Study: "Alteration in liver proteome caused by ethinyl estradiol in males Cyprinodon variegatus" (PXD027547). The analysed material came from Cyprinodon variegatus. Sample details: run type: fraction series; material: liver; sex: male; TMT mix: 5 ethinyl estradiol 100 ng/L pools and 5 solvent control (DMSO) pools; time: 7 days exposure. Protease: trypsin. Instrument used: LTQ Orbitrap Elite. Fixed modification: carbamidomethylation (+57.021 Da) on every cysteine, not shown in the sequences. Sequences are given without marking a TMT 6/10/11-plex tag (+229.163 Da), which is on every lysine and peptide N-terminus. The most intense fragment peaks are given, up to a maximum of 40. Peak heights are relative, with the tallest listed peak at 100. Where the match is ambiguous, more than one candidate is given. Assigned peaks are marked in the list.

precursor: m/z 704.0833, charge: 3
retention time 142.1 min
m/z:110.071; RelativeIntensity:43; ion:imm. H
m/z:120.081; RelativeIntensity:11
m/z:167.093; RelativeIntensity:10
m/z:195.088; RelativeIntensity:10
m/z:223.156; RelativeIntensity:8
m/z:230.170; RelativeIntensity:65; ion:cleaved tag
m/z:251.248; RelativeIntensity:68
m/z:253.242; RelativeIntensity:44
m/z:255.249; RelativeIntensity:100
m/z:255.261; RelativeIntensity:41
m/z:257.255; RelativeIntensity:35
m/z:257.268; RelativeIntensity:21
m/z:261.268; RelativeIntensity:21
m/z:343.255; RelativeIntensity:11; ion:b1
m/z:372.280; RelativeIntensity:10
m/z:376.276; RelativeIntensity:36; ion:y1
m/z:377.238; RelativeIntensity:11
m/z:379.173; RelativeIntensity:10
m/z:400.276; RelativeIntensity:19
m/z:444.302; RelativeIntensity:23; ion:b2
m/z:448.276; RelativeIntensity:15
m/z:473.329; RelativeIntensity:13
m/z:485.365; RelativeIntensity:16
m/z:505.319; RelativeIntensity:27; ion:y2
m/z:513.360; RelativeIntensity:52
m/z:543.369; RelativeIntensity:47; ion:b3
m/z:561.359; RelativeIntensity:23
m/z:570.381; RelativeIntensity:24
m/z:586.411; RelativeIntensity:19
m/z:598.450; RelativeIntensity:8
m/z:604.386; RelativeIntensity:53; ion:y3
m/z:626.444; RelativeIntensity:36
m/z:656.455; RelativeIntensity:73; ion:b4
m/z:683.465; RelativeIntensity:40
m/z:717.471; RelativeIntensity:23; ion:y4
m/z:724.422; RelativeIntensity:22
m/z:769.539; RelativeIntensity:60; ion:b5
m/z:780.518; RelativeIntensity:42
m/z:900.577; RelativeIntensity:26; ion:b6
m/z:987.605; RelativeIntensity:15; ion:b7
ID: LTVLLMSPDGHIVEK - high
PTMs: only the fixed ones
Calculated monoisotopic mass: 2109.2273 Da
Precursor mass error: +0.3 ppm
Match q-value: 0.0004
Taxon: Cyprinodon variegatus
Neutral mass: 2109.228 Da
Order not shown by the fragments: P8-H11